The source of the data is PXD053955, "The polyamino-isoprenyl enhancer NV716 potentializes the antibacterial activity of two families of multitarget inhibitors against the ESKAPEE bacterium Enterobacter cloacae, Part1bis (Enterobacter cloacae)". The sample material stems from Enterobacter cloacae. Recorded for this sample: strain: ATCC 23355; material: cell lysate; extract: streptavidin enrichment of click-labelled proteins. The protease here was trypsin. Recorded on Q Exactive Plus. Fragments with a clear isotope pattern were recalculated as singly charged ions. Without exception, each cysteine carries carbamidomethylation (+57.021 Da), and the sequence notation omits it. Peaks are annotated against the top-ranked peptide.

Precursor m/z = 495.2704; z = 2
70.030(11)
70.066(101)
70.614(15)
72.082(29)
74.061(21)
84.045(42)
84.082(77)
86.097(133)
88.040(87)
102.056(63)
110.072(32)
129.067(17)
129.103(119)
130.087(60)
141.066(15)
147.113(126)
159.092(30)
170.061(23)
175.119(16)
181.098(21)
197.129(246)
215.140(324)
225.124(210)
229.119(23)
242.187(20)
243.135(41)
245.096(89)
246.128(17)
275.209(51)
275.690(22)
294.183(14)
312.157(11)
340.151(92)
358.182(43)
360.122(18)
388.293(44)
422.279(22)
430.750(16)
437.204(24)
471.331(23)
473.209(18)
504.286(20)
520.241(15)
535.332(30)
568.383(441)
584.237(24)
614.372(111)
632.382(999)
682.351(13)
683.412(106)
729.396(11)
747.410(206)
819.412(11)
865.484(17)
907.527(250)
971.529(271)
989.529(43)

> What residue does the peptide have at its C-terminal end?
Lysine, K.

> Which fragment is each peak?
147.113 y1 +K, 275.209 y2 +K, 388.293 y3 +L, 535.332 y4 +M[+15.9949], 632.382 y5 +P, 747.410 y6 +D, 430.750 y7++ +L, 243.135 b2 +EL, 129.103 y1-H2O, 130.087 y1-NH3, 471.331 y4-CH4SO, 568.383 y5-CH4SO, 683.412 y6-CH4SO, 729.396 y6-H2O, 225.124 b2-H2O, 340.151 b3-H2O, 437.204 b4-H2O, 584.237 b5-H2O, 102.056 a1, 215.140 a2, 229.119 int. LD, 242.187 int. LK, 245.096 int. PM[+15.9949], 358.182 int. PM[+15.9949]L, 360.122 int. DPM[+15.9949], 473.209 int. LDPM[+15.9949], 70.066 immonium P, 84.045 immonium E-H2O, 84.082 immonium K-NH3, 86.097 immonium L/I, 88.040 immonium D

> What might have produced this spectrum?
  ELDPM[+15.9949]LKK 99%

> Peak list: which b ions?
b2.

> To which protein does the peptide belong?
Formate acetyltransferase (WP5S18C02_16880, A0A6S5JQE4), residues 129 to 136 (not unique: other genes encoding it, 2).

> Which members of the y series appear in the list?
y1, y2, y3, y4, y5, y6 and y7.

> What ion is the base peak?
m/z 632.382 is identified as y5, representing the last 5 residues (PMLKK), charge 1+.